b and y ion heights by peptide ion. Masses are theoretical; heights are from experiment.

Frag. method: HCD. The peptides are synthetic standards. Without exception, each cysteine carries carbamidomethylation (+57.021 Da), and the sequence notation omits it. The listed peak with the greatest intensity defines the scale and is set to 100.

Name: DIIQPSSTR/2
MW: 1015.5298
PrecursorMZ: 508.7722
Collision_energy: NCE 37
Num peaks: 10
175.119 6 y(1)
229.118 26 b(2)
274.145 4 y(5)++
276.167 2 y(2)
342.202 4 b(3)
363.199 3 y(3)
450.231 7 y(4)
547.283 100 y(5)
675.342 25 y(6)
788.426 21 y(7)

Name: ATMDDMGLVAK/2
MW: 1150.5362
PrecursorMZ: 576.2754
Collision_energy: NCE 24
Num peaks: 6
173.092 40 b(2)
490.233 60 y(9)++
540.757 20 y(10)++
733.391 20 y(7)
848.418 80 y(8)
979.459 100 y(9)

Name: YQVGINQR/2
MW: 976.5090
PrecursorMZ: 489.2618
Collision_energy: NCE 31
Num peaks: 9
175.119 3 y(1)
292.129 43 b(2)
303.178 2 y(2)
391.198 2 b(3)
417.220 11 y(3)
530.305 4 y(4)
587.326 68 y(5)
686.394 100 y(6)
814.453 8 y(7)

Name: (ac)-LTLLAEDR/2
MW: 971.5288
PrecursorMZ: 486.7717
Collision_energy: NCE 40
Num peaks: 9
175.119 86 y(1)
257.150 39 b(2)
290.146 43 y(2)
370.234 5 b(3)
419.188 14 y(3)
490.226 85 y(4)
603.310 100 y(5)
716.394 23 y(6)
817.441 16 y(7)

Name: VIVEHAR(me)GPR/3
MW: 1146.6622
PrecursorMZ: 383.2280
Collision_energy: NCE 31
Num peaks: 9
175.119 3 y(1)
213.160 6 b(2)
272.172 1 y(2)
285.677 1 y(5)++
329.193 5 y(3)
354.207 18 y(6)++
418.728 15 y(7)++
468.262 100 y(8)++
524.804 36 y(9)++

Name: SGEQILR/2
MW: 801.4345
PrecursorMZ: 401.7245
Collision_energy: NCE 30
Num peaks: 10
145.061 41 b(2)
175.119 100 y(1)
265.176 1 y(4)++
274.103 14 b(3)
288.203 58 y(2)
358.208 1 y(6)++
401.287 76 y(3)
529.346 79 y(4)
658.388 33 y(5)
715.410 30 y(6)

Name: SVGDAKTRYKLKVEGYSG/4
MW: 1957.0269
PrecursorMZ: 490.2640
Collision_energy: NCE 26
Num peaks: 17
163.071 45 y(2)
187.108 40 b(2)
244.129 2 b(3)
359.156 3 b(4)
482.952 1 b(13)+++
490.774 44 y(9)++
525.967 2 b(14)+++
533.967 8 y(14)+++
544.974 6 b(15)+++
572.306 2 y(10)++
591.316 77 y(16)+++
599.328 100 b(16)+++
610.343 2 b(11)++
624.339 7 y(17)+++
628.339 50 b(17)+++
723.925 3 b(13)++
788.446 1 b(14)++

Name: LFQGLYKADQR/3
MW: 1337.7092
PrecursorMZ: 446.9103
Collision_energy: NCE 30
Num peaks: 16
175.119 5 y(1)
261.160 8 b(2)
303.178 100 y(2)
309.172 7 y(5)++
390.704 9 y(6)++
418.204 5 y(3)
446.240 3 b(4)
447.246 5 y(7)++
475.756 24 y(8)++
489.242 29 y(4)
539.786 19 y(9)++
613.320 37 y(10)++
617.337 25 y(5)
780.400 27 y(6)
893.484 5 y(7)
950.505 20 y(8)

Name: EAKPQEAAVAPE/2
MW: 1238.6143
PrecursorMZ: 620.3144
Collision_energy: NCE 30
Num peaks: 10
148.060 3 y(1)
245.113 100 y(2)
316.150 13 y(3)
413.209 4 b(8)++
462.743 2 b(9)++
554.293 1 b(5)
754.373 2 b(7)
825.410 7 b(8)
924.479 8 b(9)
995.516 21 b(10)